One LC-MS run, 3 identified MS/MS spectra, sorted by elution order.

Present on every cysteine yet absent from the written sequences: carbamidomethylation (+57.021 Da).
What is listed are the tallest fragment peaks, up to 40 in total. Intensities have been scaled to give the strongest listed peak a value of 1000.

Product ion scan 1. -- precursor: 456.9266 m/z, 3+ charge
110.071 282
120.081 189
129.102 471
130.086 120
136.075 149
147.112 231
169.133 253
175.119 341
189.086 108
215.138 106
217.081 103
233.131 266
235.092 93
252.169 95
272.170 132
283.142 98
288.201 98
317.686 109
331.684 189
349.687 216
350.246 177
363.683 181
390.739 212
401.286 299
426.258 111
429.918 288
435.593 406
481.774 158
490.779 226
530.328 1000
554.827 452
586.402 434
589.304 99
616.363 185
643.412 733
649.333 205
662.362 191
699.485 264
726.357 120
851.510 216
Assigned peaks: 175.119 [y1] | 288.201 [y2] | 401.286 [y3] | 530.328 [y4] | 643.412 [y5] | 390.739 [y6(2+)] | 851.510 [y7] | 426.258 [y7(2+)] | 490.779 [y8(2+)] | 554.827 [y9(2+)] | 589.304 [b5] | 726.357 [b6] | 363.683 [b6(2+)] | 481.774 [y8-H2O(2+)] | 662.362 [b6-CH4SO] | 233.131 [a2] | 435.593 [precursor-CH4SO(3+)] | 110.071 [immonium H]
Sequences that fit:
1) M[Oxidation]LKEAHIELLR (high)

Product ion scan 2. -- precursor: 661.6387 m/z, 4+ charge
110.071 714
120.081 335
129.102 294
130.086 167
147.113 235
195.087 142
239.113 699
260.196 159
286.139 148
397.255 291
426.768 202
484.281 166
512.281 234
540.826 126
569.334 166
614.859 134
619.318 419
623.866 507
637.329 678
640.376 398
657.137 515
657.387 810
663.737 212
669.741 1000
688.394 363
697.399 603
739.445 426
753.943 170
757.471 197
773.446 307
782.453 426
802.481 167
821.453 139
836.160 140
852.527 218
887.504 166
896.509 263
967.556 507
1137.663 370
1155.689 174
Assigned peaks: 147.113 [y1] | 260.196 [y2] | 397.255 [y3] | 512.281 [y4] | 640.376 [y5] | 739.445 [y6] | 852.527 [y7] | 426.768 [y7(2+)] | 967.556 [y8] | 484.281 [y8(2+)] | 540.826 [y9(2+)] | 1137.663 [y10] | 569.334 [y10(2+)] | 669.741 [y18(3+)] | 802.481 [y22(3+)] | 836.160 [y23(3+)] | 239.113 [b2] | 637.329 [b6] | 623.866 [b12(2+)] | 697.399 [b13(2+)] | 753.943 [b14(2+)] | 782.453 [b15(2+)] | 896.509 [b17(2+)] | 129.102 [y1-H2O] | 130.086 [y1-NH3] | 619.318 [b6-H2O] | 614.859 [b12-H2O(2+)] | 688.394 [b13-H2O(2+)] | 773.446 [b15-H2O(2+)] | 887.504 [b17-H2O(2+)] | 657.137 [precursor-H2O(4+)] | 657.387 [precursor-NH3(4+)] | 286.139 [internal-IGD] | 110.071 [immonium H] | 120.081 [immonium F]
Sequences that fit:
1) HTLIGDIRGIGLFIGIDLVKDHLK (high)

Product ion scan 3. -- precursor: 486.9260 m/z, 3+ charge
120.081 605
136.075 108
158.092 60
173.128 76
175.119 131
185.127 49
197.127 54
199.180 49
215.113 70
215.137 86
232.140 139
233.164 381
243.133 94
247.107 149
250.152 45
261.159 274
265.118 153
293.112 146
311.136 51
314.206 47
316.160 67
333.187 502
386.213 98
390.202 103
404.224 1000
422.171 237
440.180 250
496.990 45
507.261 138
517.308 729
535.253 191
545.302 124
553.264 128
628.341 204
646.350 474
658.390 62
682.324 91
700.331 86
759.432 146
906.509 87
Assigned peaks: 175.119 [y1] | 232.140 [y2] | 333.187 [y3] | 404.224 [y4] | 517.308 [y5] | 646.350 [y6] | 759.432 [y7] | 906.509 [y8] | 293.112 [b2] | 440.180 [b3] | 553.264 [b4] | 700.331 [b5] | 158.092 [y1-NH3] | 215.113 [y2-NH3] | 316.160 [y3-NH3] | 386.213 [y4-H2O] | 250.152 [y5-H2O(2+)] | 628.341 [y6-H2O] | 422.171 [b3-H2O] | 535.253 [b4-H2O] | 682.324 [b5-H2O] | 265.118 [a2] | 185.127 [internal-LA] | 215.137 [internal-LE-CO] | 233.164 [internal-FI-CO] | 243.133 [internal-LE] | 261.159 [internal-FI] | 311.136 [internal-YF] | 390.202 [internal-FLE] | 120.081 [immonium F] | 136.075 [immonium Y]
Sequences that fit:
1) EYFIFLELATGR (high)

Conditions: The sample comes from Homo sapiens. Proteins were cut into peptides with trypsin. The fragmentation method was HCD.